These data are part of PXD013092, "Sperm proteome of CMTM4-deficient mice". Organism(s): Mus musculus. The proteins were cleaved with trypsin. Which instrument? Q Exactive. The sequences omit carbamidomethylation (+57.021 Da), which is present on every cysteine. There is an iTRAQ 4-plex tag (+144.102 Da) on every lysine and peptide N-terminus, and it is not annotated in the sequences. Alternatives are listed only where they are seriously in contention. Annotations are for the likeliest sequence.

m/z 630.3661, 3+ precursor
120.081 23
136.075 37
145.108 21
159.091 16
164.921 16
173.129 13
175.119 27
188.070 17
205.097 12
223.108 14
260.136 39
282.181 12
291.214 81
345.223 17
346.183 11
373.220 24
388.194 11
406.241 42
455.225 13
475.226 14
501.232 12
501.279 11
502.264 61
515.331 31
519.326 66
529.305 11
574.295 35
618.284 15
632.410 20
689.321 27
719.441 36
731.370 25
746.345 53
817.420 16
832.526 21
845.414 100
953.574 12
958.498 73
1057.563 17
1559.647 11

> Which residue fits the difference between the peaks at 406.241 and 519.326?
The separation is 113.085, consistent with leucine or isoleucine (L/I) at residue mass 113.084.

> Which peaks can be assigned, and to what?
291.214: y(1), 406.241: y(2), 519.326: y(3), 632.410: y(4), 719.441: y(5), 832.526: y(6), 475.226: b(3), 574.295: b(4), 689.321: b(5), 746.345: b(6), 845.414: b(7), 958.498: b(8), 1057.563: b(9), 817.420: a(7), 145.108: whole tag

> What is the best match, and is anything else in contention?
SDQVN[Deamidated]GVLVLSLLDK, probability 0.98

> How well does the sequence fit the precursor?
The m/z calculates to 630.3660, so the error is +0.2 ppm.